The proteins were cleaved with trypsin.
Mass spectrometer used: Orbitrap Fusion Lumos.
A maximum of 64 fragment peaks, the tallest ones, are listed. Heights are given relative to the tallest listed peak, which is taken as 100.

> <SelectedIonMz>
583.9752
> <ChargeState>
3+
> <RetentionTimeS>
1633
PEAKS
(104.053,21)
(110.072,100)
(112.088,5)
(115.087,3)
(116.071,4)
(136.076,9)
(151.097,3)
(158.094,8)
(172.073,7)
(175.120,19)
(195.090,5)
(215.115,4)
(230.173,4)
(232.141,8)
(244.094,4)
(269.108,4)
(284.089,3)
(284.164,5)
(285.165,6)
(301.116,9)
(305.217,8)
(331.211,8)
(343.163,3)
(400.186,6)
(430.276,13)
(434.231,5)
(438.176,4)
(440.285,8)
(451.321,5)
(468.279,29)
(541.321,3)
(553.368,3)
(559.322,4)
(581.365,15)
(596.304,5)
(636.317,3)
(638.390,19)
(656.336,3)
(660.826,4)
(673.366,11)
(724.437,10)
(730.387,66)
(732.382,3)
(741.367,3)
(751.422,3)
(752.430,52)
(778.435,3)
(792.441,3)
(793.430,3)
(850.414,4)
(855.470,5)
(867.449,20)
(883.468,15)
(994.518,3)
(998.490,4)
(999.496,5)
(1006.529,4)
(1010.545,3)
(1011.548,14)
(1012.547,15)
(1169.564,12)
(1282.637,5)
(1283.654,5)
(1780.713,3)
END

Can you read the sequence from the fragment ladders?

Given a precursor m/z of 583.9752 and a charge of 3+, the neutral mass equals 1748.904 Da.

y ladder as read from the C-terminus, with water plus a proton (19.018) as the base:
y1 175.120: +156.102 = R
y2 232.141: +57.021 = G
y3 331.211: +99.070 = V
y4 430.276: +99.065 = V
y5 559.322: +129.046 = E
y6 673.366: +114.044 = N
y7 730.387: +57.021 = G
y8 867.449: +137.062 = H
y9 998.490: +131.041 = M
y11 1169.564: +171.074 = a mass that would fit G + N
y12 1282.637: +113.073 = L/I
MH+ minus the last y ion: 467.27 = Y with the terminal +304.21

b ions in order from the N-terminus, measured from a proton (1.007):
b1 468.279: +467.272 = Y with the terminal +304.21
b2 581.365: +113.086 = L/I
b3 638.390: +57.025 = G
b4 752.430: +114.040 = N
b5 883.468: +131.038 = M

Peptide: (tmtpro)-YIGNMHGNEVVGR | calculated mass: 1748.895 Da. These steps cannot tell L from I.

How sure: confident
Fragment annotation:
104.053 → immonium M
110.072 → immonium H
112.088 → immonium R-NH3
136.076 → immonium Y
158.094 → y1-NH3
172.073 → GN internal
175.120 → y1
195.090 → HG internal
215.115 → y2-NH3
232.141 → y2
244.094 → NE internal
269.108 → MH internal
301.116 → GNE internal
305.217 → tag ion
331.211 → y3
343.163 → NEV internal
400.186 → GNEV internal
430.276 → y4
434.231 → y8^2
438.176 → HGNE internal
440.285 → a1
468.279 → b1
553.368 → a2
559.322 → y5
581.365 → b2
596.304 → b8^2
638.390 → b3
656.336 → y6-NH3
660.826 → b9^2
673.366 → y6
724.437 → a4
730.387 → y7
752.430 → b4
850.414 → y8-NH3
867.449 → y8
883.468 → b5
998.490 → y9
1169.564 → y11
1282.637 → y12